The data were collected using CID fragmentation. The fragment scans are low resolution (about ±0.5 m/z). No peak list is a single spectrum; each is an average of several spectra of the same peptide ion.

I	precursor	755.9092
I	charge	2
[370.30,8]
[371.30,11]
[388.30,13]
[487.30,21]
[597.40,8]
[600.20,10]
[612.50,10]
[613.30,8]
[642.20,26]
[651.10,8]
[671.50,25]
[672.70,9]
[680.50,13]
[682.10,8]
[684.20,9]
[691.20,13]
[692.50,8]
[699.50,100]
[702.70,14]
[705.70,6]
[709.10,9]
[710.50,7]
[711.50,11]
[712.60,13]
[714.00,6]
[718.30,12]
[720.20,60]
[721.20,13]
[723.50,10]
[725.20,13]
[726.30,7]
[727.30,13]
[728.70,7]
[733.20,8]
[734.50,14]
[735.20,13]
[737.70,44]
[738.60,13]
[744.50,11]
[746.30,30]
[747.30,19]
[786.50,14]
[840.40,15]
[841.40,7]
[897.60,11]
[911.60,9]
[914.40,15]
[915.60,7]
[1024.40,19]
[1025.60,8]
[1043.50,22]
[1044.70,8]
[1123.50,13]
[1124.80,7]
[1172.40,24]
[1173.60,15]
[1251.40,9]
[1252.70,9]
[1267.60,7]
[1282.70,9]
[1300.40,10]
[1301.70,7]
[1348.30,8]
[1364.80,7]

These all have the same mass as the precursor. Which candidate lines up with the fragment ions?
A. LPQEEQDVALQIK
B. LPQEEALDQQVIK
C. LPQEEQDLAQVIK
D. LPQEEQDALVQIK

Answer: D

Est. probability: 0.99
Assignments:
370.30	y3-18
388.30	y3
487.30	y4
597.40	b5
600.20	y5
651.10	y11(2+)
671.50	y6
699.50	y12(2+)
725.20	b6
726.30	b6+i
786.50	y7
840.40	b7
841.40	b7+i
914.40	y8
915.60	y8+i
1024.40	b9
1043.50	y9
1044.70	y9+i
1123.50	b10
1172.40	y10
1173.60	y10+i
1251.40	b11
1282.70	y11-18
1300.40	y11
1364.80	b12